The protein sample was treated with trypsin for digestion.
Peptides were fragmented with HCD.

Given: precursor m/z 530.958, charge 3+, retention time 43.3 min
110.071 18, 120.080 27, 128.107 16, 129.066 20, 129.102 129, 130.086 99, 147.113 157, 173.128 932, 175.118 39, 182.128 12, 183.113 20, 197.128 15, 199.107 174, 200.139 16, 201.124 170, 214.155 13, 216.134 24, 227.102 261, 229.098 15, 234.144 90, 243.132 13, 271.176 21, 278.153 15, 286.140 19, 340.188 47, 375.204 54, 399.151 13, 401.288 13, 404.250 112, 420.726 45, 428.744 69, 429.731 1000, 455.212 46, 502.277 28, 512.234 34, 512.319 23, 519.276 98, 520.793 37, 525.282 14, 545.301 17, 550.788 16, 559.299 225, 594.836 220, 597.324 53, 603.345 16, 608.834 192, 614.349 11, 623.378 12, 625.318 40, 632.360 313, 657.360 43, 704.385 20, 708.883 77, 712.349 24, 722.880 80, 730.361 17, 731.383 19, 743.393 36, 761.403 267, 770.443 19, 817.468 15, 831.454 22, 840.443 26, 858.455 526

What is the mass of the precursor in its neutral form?
1589.852 Da, the result of (m/z minus 1.00728) times 3.

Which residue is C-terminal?
Lysine, i.e. K.

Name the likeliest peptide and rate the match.
RVVMRVDFNVPMK
Certainty: 99%
Alternatives: none close

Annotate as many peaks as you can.
559.299 b9(2+) | 608.834 b10(2+) | 147.113 y1 | 129.102 y1-H2O | 130.086 y1-NH3 | 722.880 b12(2+) | 708.883 y12-H2O(2+) | 428.744 b7(2+) | 375.204 y3 | 657.360 b11(2+) | 502.277 b8(2+) | 120.080 b2-NH3(2+) | 550.788 b9-NH3(2+) | 278.153 y2 | 525.282 prec-NH3(3+)
Looks chimeric with: SLPEIDGLSK (2+), giving 201.124 b2 | 234.144 y2 | 404.250 y4 | 519.276 y5 | 632.360 y6 | 712.349 b7 | 761.403 y7 | 858.455 y8